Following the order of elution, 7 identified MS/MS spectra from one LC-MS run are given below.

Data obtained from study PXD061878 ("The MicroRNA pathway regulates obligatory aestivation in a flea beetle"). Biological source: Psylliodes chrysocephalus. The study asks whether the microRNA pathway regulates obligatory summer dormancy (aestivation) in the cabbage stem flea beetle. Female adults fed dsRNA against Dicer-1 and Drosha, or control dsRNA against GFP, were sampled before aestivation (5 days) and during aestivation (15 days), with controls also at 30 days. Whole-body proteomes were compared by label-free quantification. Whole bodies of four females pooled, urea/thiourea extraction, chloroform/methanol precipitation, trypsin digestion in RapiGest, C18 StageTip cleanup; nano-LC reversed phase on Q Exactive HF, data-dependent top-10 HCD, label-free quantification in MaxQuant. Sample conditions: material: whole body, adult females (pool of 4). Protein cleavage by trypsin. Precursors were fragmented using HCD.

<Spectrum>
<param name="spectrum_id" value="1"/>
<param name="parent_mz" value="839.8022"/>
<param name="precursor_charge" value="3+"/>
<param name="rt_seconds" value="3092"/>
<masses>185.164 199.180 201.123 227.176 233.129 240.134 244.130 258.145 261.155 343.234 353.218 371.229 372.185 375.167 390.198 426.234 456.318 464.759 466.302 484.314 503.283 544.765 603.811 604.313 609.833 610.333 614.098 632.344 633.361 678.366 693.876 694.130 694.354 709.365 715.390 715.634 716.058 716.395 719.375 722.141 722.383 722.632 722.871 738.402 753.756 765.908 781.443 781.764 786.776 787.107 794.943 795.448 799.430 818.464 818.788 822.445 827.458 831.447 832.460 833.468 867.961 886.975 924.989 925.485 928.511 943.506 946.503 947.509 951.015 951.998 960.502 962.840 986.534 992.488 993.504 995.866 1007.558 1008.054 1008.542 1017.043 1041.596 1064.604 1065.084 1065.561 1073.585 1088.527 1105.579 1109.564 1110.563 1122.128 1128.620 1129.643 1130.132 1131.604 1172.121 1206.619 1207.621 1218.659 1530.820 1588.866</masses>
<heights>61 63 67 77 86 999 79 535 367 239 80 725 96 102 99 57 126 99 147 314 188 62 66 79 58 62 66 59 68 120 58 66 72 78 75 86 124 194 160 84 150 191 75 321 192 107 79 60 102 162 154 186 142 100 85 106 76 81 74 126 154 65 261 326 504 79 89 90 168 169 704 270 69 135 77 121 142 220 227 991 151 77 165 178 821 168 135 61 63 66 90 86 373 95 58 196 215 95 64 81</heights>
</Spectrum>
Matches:
#1 GTVIIIANHGDRIDIPSGAILENK via the M+1 peak (confidence 0.99)
Formula: C110H186N32O35; Cleavages seen: 14 of 23; Order not fixed by the main ion series: G1-T2, G10-D14, P16-A19, N23-K24
Fragment annotation: 240.134 = b3-H2O | 1017.043 = y19²⁺ | 1073.585 = y20²⁺ | 371.229 = b4 | 960.502 = y18²⁺ | 258.145 = b3 | 928.511 = y9 | 1130.132 = y21²⁺ | 261.155 = y2 | 925.485 = y17²⁺ M+1 | 738.402 = b14²⁺ | 484.314 = b5 | 924.989 = y17²⁺ | 343.234 = a4 | 1008.054 = b20²⁺ M+1 | 753.756 = y21³⁺ | 503.283 = y4 | 795.448 = b15²⁺ M+1 | 951.015 = b19²⁺ | 787.107 = y22³⁺ M+1 | 794.943 = b15²⁺ | 867.961 = y16²⁺ | 1041.596 = y10 | 466.302 = b5-H2O | 1007.558 = b20²⁺ | 799.430 = y15²⁺ | 456.318 = a5 | 833.468 = prec-H2O³⁺ | 786.776 = y22³⁺ | 464.759 = y9²⁺ | 390.198 = y3 | 372.185 = y3-H2O | 1128.620 = b22²⁺ | 353.218 = b4-H2O | 244.130 = y2-NH3 | 227.176 = int. II | 201.123 = int. TV | 199.180 = int. II-CO | 426.234 = int. PSGAI

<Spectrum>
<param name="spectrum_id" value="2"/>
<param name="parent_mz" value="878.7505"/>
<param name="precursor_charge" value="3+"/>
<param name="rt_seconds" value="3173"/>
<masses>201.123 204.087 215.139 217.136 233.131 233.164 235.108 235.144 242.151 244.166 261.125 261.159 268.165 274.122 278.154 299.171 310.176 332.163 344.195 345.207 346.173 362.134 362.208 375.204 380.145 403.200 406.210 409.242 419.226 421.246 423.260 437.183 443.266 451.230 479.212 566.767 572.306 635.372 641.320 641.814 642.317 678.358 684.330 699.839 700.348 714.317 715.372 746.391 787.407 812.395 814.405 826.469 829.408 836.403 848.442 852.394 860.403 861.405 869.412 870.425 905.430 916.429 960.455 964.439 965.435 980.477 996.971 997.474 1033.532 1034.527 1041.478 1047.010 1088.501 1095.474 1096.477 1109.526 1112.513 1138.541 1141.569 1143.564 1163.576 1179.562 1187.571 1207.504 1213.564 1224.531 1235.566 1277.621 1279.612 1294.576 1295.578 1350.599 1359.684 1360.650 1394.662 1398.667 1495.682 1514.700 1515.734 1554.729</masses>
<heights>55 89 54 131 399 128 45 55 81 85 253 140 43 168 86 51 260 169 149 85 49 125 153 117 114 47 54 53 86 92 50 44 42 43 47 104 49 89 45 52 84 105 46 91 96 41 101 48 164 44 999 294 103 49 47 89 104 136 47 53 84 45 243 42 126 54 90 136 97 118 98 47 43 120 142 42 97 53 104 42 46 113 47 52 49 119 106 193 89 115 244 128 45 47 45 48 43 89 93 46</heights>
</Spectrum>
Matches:
#1 M(ox)LAAGTHLGTTNVDFQMEQYVYK via the M+1 peak (confidence 0.99)
Formula: C116H177N29O37S2; Cleavages seen: 12 of 22; Order not fixed by the main ion series: M1-L2, G5-L8, G9-V13, E18-Q19, Y22-K23
Fragment annotation: 233.131 = a2 | 310.176 = y2 | 261.125 = b2 | 960.455 = y7 | 332.163 = b3 | 1350.599 = y10 | 375.204 = a4 | 1235.566 = y9 | 829.408 = y6 | 699.839 = b14²⁺ | 642.317 = b13²⁺ | 406.210 = b8²⁺ | 409.242 = y3 | 572.306 = y4 | 1398.667 = b14 | 403.200 = b4 | 812.395 = y6-NH3 | 268.165 = b3-CH4SO | 1088.501 = y8

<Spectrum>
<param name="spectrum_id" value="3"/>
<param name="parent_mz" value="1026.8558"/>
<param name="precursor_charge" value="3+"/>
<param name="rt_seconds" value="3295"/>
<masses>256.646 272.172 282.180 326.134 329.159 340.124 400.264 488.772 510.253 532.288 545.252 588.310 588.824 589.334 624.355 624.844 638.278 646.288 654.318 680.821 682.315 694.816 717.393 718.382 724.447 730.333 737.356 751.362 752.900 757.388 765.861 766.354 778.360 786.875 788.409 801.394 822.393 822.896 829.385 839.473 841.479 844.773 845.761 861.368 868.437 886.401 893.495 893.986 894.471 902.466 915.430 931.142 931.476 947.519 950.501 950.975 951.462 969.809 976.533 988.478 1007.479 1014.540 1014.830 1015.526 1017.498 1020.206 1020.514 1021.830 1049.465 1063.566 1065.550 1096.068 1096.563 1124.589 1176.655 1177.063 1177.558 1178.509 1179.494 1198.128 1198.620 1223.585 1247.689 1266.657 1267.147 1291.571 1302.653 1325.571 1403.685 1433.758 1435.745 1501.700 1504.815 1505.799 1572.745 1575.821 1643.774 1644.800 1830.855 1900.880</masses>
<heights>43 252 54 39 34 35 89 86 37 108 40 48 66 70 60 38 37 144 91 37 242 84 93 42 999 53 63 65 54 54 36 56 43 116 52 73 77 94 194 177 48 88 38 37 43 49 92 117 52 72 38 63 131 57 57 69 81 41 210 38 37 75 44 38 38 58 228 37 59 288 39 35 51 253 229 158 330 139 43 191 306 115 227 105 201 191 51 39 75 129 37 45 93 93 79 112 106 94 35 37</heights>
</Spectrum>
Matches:
#1 IGDSTAHFGYQNPLAAWALSHDPNLKPR via the M+2 peak (confidence 0.99)
Formula: C139H206N40O40; Cleavages seen: 20 of 27; Order not fixed by the main ion series: I1-D3, S4-A6, P23-L25, P27-R28
Fragment annotation: 724.447 = y6 | 1177.558 = b22²⁺ M+1 | 1198.620 = y21²⁺ M+1 | 1063.566 = y9 | 1124.589 = y20²⁺ | 272.172 = y2 | 682.315 = b7 | 1176.655 = y10 | 1020.514 = prec-NH3³⁺ | 1247.689 = y11 | 976.533 = y8 | 829.385 = b8 | 1198.128 = y21²⁺ | 1291.571 = b12 | 839.473 = y7 | 1177.063 = b22²⁺ | 646.288 = b12²⁺ | 931.476 = y25³⁺ M+1 | 1433.758 = y12 | 786.875 = b15²⁺ | 1575.821 = y14 | 532.288 = y9²⁺ | 1643.774 = b16 | 1266.657 = y22²⁺ | 822.896 = b16²⁺ M+1 | 717.393 = y12²⁺ | 1504.815 = y13 | 893.495 = y16²⁺ | 654.318 = a7 | 400.264 = y3 | 488.772 = y8²⁺ | 694.816 = b13²⁺ | 1572.745 = b15 | 822.393 = b16²⁺ | 1014.540 = y18²⁺ | 801.394 = a8 | 588.824 = y10²⁺ | 751.362 = b14²⁺ | 931.142 = y25³⁺ | 624.355 = y11²⁺ | 1049.465 = b10 | 950.501 = y17²⁺ | 752.900 = y13²⁺ | 282.180 = int. PLA | 788.409 = y14²⁺ | 1096.563 = y19²⁺ M+1 | 886.401 = b9 | 1501.700 = b14 | 778.360 = b15-NH3²⁺ | 545.252 = b6 | 915.430 = b17²⁺ | 1007.479 = b19²⁺ | 1900.880 = b18 | 340.124 = int. SHD | 1096.068 = y19²⁺ | 329.159 = int. AAW

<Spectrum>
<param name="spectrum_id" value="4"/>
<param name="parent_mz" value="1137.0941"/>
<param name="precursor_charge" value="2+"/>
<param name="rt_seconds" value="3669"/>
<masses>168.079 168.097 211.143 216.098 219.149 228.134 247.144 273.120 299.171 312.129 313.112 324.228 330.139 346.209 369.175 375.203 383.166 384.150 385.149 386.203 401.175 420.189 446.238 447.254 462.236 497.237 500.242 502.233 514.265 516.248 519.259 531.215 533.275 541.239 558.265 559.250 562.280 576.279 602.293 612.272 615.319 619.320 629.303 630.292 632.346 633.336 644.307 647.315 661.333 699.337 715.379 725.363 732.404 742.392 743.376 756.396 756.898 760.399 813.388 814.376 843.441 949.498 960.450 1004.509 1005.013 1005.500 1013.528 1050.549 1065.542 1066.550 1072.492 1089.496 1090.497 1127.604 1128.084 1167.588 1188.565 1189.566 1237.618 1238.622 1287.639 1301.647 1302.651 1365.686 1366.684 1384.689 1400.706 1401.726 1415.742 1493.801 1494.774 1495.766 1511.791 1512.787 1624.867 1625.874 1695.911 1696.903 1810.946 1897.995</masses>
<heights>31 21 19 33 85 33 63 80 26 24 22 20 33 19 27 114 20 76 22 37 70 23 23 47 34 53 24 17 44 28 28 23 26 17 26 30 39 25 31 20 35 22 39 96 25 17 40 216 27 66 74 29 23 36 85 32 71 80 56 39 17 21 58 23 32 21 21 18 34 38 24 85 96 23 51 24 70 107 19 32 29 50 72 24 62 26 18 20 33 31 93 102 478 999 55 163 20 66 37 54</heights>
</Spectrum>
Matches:
#1 FVQSNALPLLVEFNHDTAQK via the M+2 peak (confidence 0.99)
Formula: C103H159N27O31; Cleavages seen: 15 of 19; Order not fixed by the main ion series: F1-V2, P8-L9, A18-K20
Fragment annotation: 1512.787 = y13 M+1 | 1511.791 = y13 | 647.315 = b6 | 1625.874 = y14 M+1 | 375.203 = b3 | 1189.566 = y10 M+1 | 1090.497 = y9 M+1 | 630.292 = b6-NH3 | 219.149 = a2 | 1089.496 = y9 | 743.376 = b7-NH3 | 273.120 = int. SNA | 760.399 = b7 | 1302.651 = y11 M+1 | 756.898 = y13²⁺ M+1 | 1188.565 = y10 | 401.175 = int. QSNA | 1696.903 = y15 M+1 | 699.337 = y6 | 247.144 = b2 | 960.450 = y8 | 813.388 = y7 | 1624.867 = y14 | 1301.647 = y11 | 447.254 = y4 | 629.303 = b6-H2O | 562.280 = y5 | 386.203 = int. SNAL | 742.392 = b7-H2O | 462.236 = b4 | 330.139 = int. QSN | 1005.013 = y18-NH3²⁺ M+1 | 756.396 = y13²⁺ | 559.250 = b5-NH3 | 558.265 = b5-H2O | 299.171 = int. NAL | 576.279 = b5 | 312.129 = int. QSN-H2O | 1004.509 = y18-NH3²⁺ | 732.404 = a7 | 619.320 = a6 | 324.228 = int. LPL | 1695.911 = y15 | 346.209 = y3

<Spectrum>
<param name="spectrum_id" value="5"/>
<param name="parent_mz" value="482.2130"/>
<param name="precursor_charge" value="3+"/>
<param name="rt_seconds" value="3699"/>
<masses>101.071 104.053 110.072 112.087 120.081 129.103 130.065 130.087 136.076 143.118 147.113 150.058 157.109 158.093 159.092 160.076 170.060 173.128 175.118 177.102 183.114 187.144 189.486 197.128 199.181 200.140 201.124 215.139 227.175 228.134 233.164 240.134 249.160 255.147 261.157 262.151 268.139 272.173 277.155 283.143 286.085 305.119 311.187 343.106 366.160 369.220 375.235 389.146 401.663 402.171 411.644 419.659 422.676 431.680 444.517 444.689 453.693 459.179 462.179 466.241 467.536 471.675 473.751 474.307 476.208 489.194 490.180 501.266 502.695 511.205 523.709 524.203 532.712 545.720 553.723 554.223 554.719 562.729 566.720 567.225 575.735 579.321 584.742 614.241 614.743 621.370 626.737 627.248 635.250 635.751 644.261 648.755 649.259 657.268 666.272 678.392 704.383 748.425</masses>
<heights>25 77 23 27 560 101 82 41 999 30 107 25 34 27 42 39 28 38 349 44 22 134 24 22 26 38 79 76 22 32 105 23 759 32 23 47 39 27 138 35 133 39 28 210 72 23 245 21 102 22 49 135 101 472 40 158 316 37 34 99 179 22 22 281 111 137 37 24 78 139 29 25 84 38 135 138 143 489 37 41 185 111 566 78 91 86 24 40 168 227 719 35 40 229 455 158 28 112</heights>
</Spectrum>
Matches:
#1 LYFDMGTLYQR and a calcium ion in place of two protons (+37.947 Da), position not fixed by the fragments (confidence 0.90)
Fragment annotation: 136.076 = immonium Y | 249.160 = a2 | 584.742 = y9²⁺ | 120.081 = immonium F | 666.272 = y10²⁺ | 175.118 = y1 | 657.268 = y10-H2O²⁺ | 575.735 = y9-H2O²⁺ | 511.205 = y8²⁺ | 277.155 = b2 | 476.208 = prec-H2O³⁺ | 579.321 = y4 | 466.241 = y3 | 502.695 = y8-NH3²⁺ | 104.053 = immonium M | 444.517 = y10³⁺ | 157.109 = y1-H2O | 158.093 = y1-NH3 | 112.087 = immonium R-NH3 | 101.071 = immonium Q

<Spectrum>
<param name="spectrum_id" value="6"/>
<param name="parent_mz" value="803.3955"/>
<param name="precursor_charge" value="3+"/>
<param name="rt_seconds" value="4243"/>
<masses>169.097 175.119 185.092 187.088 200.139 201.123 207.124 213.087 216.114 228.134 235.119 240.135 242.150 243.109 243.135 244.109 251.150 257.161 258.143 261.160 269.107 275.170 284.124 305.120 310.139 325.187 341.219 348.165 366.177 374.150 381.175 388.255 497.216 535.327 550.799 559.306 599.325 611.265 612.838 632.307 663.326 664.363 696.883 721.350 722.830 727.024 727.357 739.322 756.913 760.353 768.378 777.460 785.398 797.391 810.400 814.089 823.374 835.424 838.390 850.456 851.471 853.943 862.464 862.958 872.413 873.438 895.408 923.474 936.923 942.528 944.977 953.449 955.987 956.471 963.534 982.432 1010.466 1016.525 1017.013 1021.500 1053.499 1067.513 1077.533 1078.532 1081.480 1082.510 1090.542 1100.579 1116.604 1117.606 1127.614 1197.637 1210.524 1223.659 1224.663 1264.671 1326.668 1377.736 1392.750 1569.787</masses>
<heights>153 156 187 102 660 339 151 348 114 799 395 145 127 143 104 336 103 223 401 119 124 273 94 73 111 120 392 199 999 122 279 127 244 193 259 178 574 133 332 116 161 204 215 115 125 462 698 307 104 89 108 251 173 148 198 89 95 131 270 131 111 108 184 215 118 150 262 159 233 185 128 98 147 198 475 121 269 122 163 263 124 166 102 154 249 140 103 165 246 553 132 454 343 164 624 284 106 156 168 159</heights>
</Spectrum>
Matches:
#1 DIHMNQVGWEPHWLEFLQK via the M+1 peak (confidence 0.99)
Formula: C112H159N29O29S; Cleavages seen: 16 of 18; Order not fixed by the main ion series: D1-I2, Q18-K19
Fragment annotation: 366.177 = b3 | 727.357 = y17³⁺ M+1 | 599.325 = y9²⁺ | 963.534 = y7 | 727.024 = y17³⁺ | 1197.637 = y9 | 258.143 = y2-NH3 | 1210.524 = b10 | 201.123 = a2 | 739.322 = b6 | 275.170 = y2 | 838.390 = b7 | 1010.466 = b16²⁺ | 1021.500 = y16²⁺ | 895.408 = b8 | 550.799 = y8²⁺ | 777.460 = y6 | 1081.480 = b9 | 497.216 = b4 | 936.923 = b15²⁺ | 257.161 = y2-H2O | 664.363 = y5 | 348.165 = b3-H2O | 535.327 = y4 | 785.398 = y12²⁺ | 1100.579 = y8 | 663.326 = int. PHWLE | 1569.787 = y12 | 797.391 = prec-NH3³⁺ | 955.987 = y15²⁺ | 611.265 = b5 | 388.255 = y3 | 722.830 = b12²⁺ | 1053.499 = a9 | 374.150 = int. MNQ | 872.413 = b14²⁺ | 1326.668 = y10

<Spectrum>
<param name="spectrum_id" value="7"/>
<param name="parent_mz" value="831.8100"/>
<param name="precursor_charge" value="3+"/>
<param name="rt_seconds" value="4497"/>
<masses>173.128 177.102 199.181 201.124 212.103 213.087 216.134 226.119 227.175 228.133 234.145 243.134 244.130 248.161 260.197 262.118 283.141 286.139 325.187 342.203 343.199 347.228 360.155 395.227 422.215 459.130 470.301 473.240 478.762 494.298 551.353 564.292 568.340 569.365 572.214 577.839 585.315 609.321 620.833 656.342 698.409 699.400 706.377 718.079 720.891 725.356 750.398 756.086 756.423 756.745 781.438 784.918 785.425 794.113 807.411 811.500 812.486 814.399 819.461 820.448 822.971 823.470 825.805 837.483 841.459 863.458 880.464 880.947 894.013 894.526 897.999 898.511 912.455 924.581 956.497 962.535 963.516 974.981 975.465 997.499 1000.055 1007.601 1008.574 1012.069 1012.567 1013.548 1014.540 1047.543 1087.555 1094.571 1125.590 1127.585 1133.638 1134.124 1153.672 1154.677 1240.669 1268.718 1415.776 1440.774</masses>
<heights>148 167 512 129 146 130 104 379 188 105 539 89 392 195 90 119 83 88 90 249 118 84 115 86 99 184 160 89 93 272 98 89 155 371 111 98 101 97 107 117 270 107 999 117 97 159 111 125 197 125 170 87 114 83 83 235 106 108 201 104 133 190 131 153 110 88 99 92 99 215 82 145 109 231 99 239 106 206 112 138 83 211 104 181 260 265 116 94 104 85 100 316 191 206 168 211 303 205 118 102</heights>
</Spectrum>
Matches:
#1 LIDKVELIQTVINGHIPDFISK via the M+1 peak (confidence 0.99)
Formula: C115H190N28O33; Cleavages seen: 19 of 21; Order not fixed by the main ion series: S21-K22
Fragment annotation: 706.377 = y6 | 234.145 = y2 | 199.181 = a2 | 244.130 = int. DK | 569.365 = b5 | 1127.585 = y10 | 1240.669 = y11 | 494.298 = y4 | 698.409 = b6 | 1013.548 = y9 | 1012.567 = y18²⁺ M+1 | 342.203 = b3 | 962.535 = y17²⁺ | 811.500 = b7 | 924.581 = b8 | 1154.677 = b10 M+1 | 819.461 = y7 | 756.423 = y20³⁺ M+1 | 1133.638 = y20²⁺ | 227.175 = b2 | 1012.069 = y18²⁺ | 1153.672 = b10 | 470.301 = b4 | 568.340 = b10-H2O²⁺ | 837.483 = b15²⁺ | 173.128 = int. TV-CO | 825.805 = prec-NH3³⁺ | 213.087 = int. PD | 201.124 = int. TV | 756.086 = y20³⁺ | 343.199 = int. DKV | 360.155 = int. PDF | 785.425 = y14²⁺ M+1 | 841.459 = y15²⁺ | 620.833 = y11²⁺ | 228.133 = int. IN | 216.134 = y2-H2O | 1440.774 = y13 | 894.013 = b16²⁺ | 422.215 = int. INGH | 551.353 = b5-H2O | 720.891 = y13²⁺ | 609.321 = y5 | 478.762 = y8²⁺ | 564.292 = y10²⁺ | 473.240 = int. IPDF | 243.134 = int. EL | 784.918 = y14²⁺ | 347.228 = y3 | 1000.055 = b18²⁺ | 897.999 = y16²⁺